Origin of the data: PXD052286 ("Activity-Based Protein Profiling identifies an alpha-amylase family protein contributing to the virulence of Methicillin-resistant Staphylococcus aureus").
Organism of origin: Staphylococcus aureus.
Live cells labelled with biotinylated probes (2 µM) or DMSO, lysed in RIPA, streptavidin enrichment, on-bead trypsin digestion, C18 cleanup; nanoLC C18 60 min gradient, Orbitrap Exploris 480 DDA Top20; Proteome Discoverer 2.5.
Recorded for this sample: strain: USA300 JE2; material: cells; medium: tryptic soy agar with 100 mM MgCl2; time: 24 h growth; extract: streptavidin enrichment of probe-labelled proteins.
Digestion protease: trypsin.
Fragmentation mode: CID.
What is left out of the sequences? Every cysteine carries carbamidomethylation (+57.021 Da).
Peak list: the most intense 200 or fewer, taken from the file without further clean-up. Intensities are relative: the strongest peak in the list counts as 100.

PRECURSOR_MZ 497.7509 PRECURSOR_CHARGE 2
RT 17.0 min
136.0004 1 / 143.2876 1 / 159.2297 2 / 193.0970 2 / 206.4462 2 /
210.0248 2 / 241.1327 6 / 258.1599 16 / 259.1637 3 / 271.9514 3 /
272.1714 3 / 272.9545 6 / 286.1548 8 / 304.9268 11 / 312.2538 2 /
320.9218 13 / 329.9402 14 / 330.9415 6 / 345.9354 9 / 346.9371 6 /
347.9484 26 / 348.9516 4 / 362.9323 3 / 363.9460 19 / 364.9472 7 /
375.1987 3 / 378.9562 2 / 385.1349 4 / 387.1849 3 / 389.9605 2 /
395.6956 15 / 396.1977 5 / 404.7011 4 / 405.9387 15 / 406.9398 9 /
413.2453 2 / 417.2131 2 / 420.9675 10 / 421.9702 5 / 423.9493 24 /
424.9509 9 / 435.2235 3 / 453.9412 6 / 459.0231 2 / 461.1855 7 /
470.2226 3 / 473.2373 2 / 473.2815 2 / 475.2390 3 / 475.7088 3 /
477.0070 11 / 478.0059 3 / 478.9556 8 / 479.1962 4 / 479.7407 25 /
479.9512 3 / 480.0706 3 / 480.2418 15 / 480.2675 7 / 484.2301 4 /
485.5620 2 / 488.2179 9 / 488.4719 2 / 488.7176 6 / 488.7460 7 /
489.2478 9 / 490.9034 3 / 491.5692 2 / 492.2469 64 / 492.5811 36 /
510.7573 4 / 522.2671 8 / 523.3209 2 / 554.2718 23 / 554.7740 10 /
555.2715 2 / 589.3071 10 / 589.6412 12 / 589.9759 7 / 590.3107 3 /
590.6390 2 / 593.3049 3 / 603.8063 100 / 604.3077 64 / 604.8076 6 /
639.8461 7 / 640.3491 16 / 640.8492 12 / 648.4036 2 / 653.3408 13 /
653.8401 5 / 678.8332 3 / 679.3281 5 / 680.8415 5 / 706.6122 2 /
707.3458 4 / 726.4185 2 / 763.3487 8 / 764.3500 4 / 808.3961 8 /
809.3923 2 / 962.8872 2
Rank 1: VSTNAFEAR
Confidence in the match: 90%
Not ruled out: none
Mods: none | Explained intensity: 8% | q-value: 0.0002 | Observed mass: 993.487 Da | Order taken from the database: V1-S2, E7-R9
Fragment ions: 375.1987 [y3] | 395.6956 [y7-H2O^2] | 396.1977 [y7-H2O^2 iso1] | 404.7011 [y7^2] | 473.2373 [b5] | 488.7460 [parent-H2O^2] | 489.2478 [parent-H2O^2 iso1] | 522.2671 [y4] | 593.3049 [y5] | 707.3458 [y6] | 808.3961 [y7] | 809.3923 [y7 iso1]